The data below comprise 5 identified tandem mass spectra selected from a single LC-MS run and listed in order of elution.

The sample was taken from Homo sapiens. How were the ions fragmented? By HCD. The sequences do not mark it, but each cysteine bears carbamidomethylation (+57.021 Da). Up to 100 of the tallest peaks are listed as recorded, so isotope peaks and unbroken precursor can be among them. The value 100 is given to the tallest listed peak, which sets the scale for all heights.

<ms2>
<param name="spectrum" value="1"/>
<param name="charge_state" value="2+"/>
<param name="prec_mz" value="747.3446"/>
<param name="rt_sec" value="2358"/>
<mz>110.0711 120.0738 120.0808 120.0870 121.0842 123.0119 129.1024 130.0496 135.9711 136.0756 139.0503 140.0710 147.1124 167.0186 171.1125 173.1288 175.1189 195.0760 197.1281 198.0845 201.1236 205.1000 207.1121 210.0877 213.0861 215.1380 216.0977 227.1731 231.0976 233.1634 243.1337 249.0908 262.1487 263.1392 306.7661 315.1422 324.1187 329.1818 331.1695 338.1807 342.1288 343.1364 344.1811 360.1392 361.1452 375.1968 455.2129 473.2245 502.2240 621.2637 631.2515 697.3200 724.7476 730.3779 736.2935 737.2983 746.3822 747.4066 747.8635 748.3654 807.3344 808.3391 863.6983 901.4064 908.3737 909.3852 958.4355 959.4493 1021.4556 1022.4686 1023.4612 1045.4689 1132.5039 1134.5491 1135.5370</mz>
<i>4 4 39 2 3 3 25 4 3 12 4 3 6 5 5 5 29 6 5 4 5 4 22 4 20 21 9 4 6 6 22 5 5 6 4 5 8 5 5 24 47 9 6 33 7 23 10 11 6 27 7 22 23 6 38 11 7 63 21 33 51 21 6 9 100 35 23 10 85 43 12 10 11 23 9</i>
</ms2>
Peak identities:
m/z 175.12: y1
m/z 375.20: y3
m/z 621.26: y5
m/z 736.29: y6
m/z 807.33: y7
m/z 908.37: y8
m/z 1021.46: y9
m/z 1134.55: y10
m/z 231.10: b2
m/z 360.14: b3
m/z 473.22: b4
m/z 502.22: y9-H2O^2+
m/z 213.09: b2-H2O
m/z 342.13: b3-H2O
m/z 455.21: b4-H2O
m/z 197.13: int LT-H2O
m/z 215.14: int LT
m/z 227.17: int IL
m/z 243.13: int EI
m/z 344.18: int TEI
m/z 361.15: b3 M+1
m/z 737.30: y6 M+1
m/z 808.34: y7 M+1
m/z 909.39: y8 M+1
Top hit: ETEILTADMDAER
Posterior probability: 99%
Protein match: Complement factor I (CFI, P05156); Residues whose order the peaks leave open: E1-T2, M9-D10, A11-E12

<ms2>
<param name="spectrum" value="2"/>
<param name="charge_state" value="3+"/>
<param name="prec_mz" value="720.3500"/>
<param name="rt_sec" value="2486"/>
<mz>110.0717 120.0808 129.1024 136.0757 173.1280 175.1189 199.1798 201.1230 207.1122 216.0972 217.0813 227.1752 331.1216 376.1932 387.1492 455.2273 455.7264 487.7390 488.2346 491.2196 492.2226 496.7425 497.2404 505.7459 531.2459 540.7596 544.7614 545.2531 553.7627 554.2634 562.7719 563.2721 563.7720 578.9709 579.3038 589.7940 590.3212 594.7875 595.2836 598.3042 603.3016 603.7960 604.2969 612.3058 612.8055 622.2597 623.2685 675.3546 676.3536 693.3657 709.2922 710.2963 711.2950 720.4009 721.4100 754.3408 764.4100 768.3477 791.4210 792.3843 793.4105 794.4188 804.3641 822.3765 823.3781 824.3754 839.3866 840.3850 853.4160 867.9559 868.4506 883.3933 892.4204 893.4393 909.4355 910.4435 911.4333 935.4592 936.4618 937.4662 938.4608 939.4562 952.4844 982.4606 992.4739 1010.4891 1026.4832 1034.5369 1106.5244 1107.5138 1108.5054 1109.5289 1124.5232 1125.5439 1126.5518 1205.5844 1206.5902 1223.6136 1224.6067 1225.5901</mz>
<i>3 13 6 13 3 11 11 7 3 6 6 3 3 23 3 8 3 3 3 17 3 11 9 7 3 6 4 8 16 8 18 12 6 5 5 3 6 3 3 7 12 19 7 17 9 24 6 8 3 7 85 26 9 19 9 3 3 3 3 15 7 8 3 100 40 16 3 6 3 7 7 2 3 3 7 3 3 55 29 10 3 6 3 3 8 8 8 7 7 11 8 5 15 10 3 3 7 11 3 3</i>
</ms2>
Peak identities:
m/z 175.12: y1
m/z 376.19: y3
m/z 491.22: y4
m/z 622.26: y5
m/z 709.29: y6
m/z 822.38: y7
m/z 935.46: y8
m/z 1034.54: y9
m/z 693.37: b6
m/z 794.42: b7
m/z 909.44: b8
m/z 455.23: b8^2+
m/z 1010.49: b9
m/z 505.75: b9^2+
m/z 1124.52: b10
m/z 562.77: b10^2+
m/z 612.31: b11^2+
m/z 992.47: b18^2+
m/z 804.36: y7-H2O
m/z 675.35: b6-H2O
m/z 892.42: b8-NH3
m/z 496.74: b9-H2O^2+
m/z 1106.52: b10-H2O
m/z 1107.51: b10-NH3
m/z 553.76: b10-H2O^2+
m/z 1205.58: b11-H2O
m/z 603.30: b11-H2O^2+
m/z 603.80: b11-NH3^2+
m/z 173.13: int VT-CO
m/z 199.18: int IL-CO
m/z 201.12: int VT
m/z 216.10: int QS
m/z 217.08: int TD
m/z 227.18: int IL
m/z 331.12: int DTN
m/z 110.07: imm H
m/z 455.73: b8^2+ M+1
m/z 492.22: y4 M+1
m/z 497.24: b9-H2O^2+ M+1
m/z 554.26: b10-H2O^2+ M+1
m/z 563.27: b10^2+ M+1
m/z 563.77: b10^2+ M+2
m/z 604.30: b11-NH3^2+ M+1
m/z 612.81: b11^2+ M+1
m/z 623.27: y5 M+1
m/z 676.35: b6-H2O M+1
m/z 710.30: y6 M+1
m/z 711.30: y6 M+2
m/z 823.38: y7 M+1
m/z 824.38: y7 M+2
m/z 910.44: b8 M+1
m/z 936.46: y8 M+1
m/z 937.47: y8 M+2
m/z 1206.59: b11-H2O M+1
Top hit: QIHQSVTDTNVILSMDNSR selected as M+1
Posterior probability: 90%
Protein match: Keratin, type II cytoskeletal 2 epidermal (KRT2, P35908); Residues whose order the peaks leave open: Q1-V6, N17-S18

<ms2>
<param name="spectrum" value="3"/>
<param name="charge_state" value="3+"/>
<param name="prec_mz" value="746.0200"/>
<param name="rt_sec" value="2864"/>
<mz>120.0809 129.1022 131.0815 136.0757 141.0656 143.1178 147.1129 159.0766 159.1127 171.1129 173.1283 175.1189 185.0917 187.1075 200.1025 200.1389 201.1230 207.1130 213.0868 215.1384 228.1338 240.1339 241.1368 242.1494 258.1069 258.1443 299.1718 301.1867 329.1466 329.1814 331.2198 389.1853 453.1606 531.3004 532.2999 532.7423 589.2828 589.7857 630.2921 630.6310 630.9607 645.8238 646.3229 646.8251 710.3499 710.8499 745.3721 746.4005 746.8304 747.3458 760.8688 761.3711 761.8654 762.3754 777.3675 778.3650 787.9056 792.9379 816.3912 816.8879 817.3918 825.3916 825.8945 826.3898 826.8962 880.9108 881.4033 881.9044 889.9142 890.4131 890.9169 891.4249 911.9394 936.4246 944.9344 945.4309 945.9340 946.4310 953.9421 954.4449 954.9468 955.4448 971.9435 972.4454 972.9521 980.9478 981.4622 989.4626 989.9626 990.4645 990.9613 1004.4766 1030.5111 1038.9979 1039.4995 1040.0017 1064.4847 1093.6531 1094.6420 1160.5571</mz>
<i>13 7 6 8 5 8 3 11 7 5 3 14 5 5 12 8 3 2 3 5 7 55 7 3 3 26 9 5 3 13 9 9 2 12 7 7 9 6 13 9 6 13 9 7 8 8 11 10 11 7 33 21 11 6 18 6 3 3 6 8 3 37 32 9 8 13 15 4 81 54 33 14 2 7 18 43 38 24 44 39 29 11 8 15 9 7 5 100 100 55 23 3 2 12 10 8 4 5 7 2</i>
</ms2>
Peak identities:
m/z 175.12: y1
m/z 331.22: y2
m/z 531.30: y4
m/z 777.37: y6
m/z 389.19: y6^2+
m/z 1064.48: y9
m/z 532.74: y9^2+
m/z 589.28: y10^2+
m/z 645.82: y11^2+
m/z 710.35: y12^2+
m/z 760.87: y13^2+
m/z 825.39: y14^2+
m/z 889.91: y15^2+
m/z 953.94: y16^2+
m/z 1004.48: y17^2+
m/z 945.43: y8-H2O
m/z 816.39: y14-H2O^2+
m/z 816.89: y14-NH3^2+
m/z 880.91: y15-H2O^2+
m/z 944.93: y16-H2O^2+
m/z 201.12: a2
m/z 215.14: int LT
m/z 258.11: int QE
m/z 329.18: int VTQ
m/z 532.30: y4 M+1
m/z 589.79: y10^2+ M+1
m/z 646.32: y11^2+ M+1
m/z 646.83: y11^2+ M+2
m/z 710.85: y12^2+ M+1
m/z 761.37: y13^2+ M+1
m/z 778.37: y6 M+1
m/z 817.39: y14-NH3^2+ M+1
m/z 825.89: y14^2+ M+1
m/z 826.39: y14^2+ M+2
m/z 826.90: y14^2+ M+3
m/z 890.41: y15^2+ M+1
m/z 890.92: y15^2+ M+2
m/z 891.42: y15^2+ M+3
m/z 946.43: y8-H2O M+1
m/z 954.44: y16^2+ M+1
m/z 954.95: y16^2+ M+2
m/z 955.44: y16^2+ M+3
Top hit: (ac)-SVTQEETEILTADMDAERR
Posterior probability: 99%
Protein match: Complement factor I (CFI, P05156); Residues whose order the peaks leave open: S1-V2, T11-D13, M14-D15, A16-E17

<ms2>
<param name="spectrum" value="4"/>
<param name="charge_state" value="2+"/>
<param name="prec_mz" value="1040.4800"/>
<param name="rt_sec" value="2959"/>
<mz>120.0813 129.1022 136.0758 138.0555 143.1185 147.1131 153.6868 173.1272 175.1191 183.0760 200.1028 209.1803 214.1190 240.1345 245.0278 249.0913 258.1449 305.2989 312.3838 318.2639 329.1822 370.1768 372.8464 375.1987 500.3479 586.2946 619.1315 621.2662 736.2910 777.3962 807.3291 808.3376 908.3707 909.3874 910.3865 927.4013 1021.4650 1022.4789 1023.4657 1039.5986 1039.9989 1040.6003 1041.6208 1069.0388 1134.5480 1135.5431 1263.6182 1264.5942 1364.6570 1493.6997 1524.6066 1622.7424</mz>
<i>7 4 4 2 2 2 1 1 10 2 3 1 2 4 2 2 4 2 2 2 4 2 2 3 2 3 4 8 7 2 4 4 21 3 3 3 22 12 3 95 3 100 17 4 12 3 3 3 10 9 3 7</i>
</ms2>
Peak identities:
m/z 175.12: y1
m/z 375.20: y3
m/z 621.27: y5
m/z 736.29: y6
m/z 807.33: y7
m/z 908.37: y8
m/z 1021.47: y9
m/z 1134.55: y10
m/z 1493.70: y13
m/z 1622.74: y14
m/z 329.18: int VTQ
m/z 808.34: y7 M+1
m/z 1135.54: y10 M+1
Top hit: (ac)-SVTQEETEILTADMDAER
Posterior probability: 99%
Protein match: Complement factor I (CFI, P05156); Residues whose order the peaks leave open: S1-Q4, E6-E8, M14-D15, A16-E17

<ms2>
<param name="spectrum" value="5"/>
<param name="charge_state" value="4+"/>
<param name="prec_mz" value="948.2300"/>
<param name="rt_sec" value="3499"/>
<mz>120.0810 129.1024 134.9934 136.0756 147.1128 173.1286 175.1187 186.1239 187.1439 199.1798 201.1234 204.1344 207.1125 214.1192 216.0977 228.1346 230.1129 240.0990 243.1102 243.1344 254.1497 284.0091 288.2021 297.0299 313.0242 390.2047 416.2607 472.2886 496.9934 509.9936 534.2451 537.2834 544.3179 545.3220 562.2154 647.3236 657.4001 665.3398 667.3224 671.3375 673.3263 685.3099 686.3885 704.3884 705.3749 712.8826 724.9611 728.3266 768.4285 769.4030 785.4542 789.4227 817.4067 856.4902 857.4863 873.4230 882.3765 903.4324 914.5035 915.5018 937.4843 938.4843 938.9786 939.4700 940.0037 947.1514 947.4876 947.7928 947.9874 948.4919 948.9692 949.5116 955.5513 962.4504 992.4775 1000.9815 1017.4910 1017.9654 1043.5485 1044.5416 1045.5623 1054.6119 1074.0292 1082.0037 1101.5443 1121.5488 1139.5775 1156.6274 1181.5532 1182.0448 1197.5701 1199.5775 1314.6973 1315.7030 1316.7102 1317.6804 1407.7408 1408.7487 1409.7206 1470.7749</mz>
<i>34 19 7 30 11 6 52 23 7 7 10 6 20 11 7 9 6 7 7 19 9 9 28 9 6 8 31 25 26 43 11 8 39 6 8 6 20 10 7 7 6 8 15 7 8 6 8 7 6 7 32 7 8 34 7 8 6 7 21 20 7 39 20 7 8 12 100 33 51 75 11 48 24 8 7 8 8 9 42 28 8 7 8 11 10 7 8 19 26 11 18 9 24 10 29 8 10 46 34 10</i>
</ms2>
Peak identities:
m/z 175.12: y1
m/z 288.20: y2
m/z 416.26: y3
m/z 544.32: y4
m/z 657.40: y5
m/z 785.45: y6
m/z 914.50: y7
m/z 1043.55: y8
m/z 1156.63: y9
m/z 1314.70: y11
m/z 768.43: y6-NH3
m/z 136.08: imm Y
m/z 545.32: y4 M+1
m/z 915.50: y7 M+1
m/z 1315.70: y11 M+1
Top hit: EASLAETEGRYCVQLSQIQAQISALEEQLQQIR
Posterior probability: 90%
Protein match: Keratin, type I cytoskeletal 10 (KRT10, P13645); Residues whose order the peaks leave open: E1-I22, S23-A24